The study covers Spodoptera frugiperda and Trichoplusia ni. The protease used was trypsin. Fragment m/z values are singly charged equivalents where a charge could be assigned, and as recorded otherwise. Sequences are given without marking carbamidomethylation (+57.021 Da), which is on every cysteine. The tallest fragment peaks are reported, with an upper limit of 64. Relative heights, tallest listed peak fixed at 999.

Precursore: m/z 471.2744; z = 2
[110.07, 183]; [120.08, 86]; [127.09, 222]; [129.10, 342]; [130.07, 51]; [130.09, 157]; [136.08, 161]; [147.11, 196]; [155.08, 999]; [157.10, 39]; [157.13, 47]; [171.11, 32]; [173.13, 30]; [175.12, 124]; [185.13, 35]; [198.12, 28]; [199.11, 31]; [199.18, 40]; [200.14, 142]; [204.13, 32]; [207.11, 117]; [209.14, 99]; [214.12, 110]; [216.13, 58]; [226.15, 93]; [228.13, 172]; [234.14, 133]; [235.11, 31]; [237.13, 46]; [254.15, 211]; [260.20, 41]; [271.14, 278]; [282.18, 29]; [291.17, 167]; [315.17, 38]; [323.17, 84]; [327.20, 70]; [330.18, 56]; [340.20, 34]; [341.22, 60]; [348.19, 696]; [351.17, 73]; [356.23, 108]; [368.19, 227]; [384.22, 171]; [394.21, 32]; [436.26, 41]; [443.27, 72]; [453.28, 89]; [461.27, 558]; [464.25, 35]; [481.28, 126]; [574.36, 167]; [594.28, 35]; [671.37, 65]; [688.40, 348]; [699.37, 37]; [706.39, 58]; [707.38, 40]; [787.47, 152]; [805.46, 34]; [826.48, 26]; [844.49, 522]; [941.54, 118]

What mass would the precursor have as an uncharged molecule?
By the relation M = (m/z − 1.00728) × 2, M is 940.534 Da.

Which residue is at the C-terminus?
That is lysine (K).

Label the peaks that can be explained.
147.11 y1 +K
234.14 y2 +S
291.17 y3 +G
348.19 y4 +G
461.27 y5 +I
574.36 y6 +I
688.40 y7 +N
787.47 y8 +V
844.49 y9 +G
155.08 b2 +PG
254.15 b3 +V
368.19 b4 +N
481.28 b5 +I
129.10 y1-H2O
130.09 y1-NH3
216.13 y2-H2O
330.18 y4-H2O
671.37 y7-NH3
826.48 y9-H2O
351.17 b4-NH3
464.25 b5-NH3
127.09 a2
226.15 a3
340.20 a4
453.28 a5
941.54 p
157.10 internal GV
171.11 internal IG
200.14 internal NI-CO
214.12 internal VN
228.13 internal NI
271.14 internal GVN
315.17 internal IGGS
327.20 internal VNI
341.22 internal NII
384.22 internal GVNI

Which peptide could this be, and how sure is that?
- PGVNIIGGSK	99%